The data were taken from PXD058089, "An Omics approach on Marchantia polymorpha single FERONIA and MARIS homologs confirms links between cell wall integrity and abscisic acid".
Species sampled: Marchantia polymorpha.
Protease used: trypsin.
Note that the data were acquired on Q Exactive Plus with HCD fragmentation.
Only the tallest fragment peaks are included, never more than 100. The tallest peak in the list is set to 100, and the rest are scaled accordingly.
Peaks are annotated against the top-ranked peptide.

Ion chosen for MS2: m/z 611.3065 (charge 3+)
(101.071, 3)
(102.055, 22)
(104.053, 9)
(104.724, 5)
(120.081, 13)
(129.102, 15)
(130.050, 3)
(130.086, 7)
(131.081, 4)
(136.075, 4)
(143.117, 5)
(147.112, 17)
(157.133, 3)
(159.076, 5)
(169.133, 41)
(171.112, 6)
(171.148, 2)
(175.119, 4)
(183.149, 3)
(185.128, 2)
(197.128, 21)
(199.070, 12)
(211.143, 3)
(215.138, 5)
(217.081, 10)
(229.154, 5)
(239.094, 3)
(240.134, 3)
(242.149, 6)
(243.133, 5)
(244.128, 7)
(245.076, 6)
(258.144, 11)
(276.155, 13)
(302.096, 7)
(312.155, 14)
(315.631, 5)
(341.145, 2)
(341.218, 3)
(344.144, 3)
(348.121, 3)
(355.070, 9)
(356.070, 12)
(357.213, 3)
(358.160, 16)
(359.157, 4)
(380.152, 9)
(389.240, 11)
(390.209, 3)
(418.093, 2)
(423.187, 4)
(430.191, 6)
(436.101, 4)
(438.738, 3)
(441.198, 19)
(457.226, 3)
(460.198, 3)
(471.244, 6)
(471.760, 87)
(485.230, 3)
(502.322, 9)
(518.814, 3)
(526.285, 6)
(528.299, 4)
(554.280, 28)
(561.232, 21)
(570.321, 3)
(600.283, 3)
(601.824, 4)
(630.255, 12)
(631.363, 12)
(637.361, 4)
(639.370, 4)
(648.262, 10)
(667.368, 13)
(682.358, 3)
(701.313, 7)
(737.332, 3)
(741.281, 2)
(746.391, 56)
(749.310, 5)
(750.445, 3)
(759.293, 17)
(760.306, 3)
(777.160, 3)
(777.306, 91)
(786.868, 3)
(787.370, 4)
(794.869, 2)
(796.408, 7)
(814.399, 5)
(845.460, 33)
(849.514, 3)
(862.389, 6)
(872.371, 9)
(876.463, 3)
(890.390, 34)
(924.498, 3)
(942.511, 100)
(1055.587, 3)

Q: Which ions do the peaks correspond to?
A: y1 = 147.112 | y2 = 276.155 | y3 = 389.240 | y4 = 502.322 | y5 = 631.363 | y6 = 746.391 | y7 = 845.460 | y8 = 942.511 | y8²⁺ = 471.760 | y9 = 1055.587 | y9²⁺ = 528.299 | b2 = 244.128 | b3 = 359.157 | b4 = 430.191 | b5 = 561.232 | b6 = 648.262 | b7 = 777.306 | b8 = 890.390 | y1-H2O = 129.102 | y1-NH3 = 130.086 | y2-H2O = 258.144 | y8-H2O = 924.498 | b3-H2O = 341.145 | b6-H2O = 630.255 | b6-H2O²⁺ = 315.631 | b7-H2O = 759.293 | b7-H2O²⁺ = 380.152 | b8-H2O = 872.371 | a7 = 749.310 | a8 = 862.389 | internal PV-CO = 169.133 | internal LP-CO = 183.149 | internal PV = 197.128 | internal SE-H2O = 199.070 | internal LP = 211.143 | internal EL-CO = 215.138 | internal SE = 217.081 | internal EL = 243.133 | internal DE = 245.076 | internal DDA = 302.096 | internal PVD = 312.155 | internal VDE = 344.144 | internal MSE = 348.121 | internal DEL = 358.160 | internal PVDE = 441.198 | internal VDEL = 457.226 | internal DELI = 471.244 | internal PVDEL = 554.280 | internal PVDELI = 667.368 | immonium E = 102.055 | immonium M = 104.053

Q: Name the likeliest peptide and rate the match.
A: KDDAMSELPVDELIEK
Conf.: very high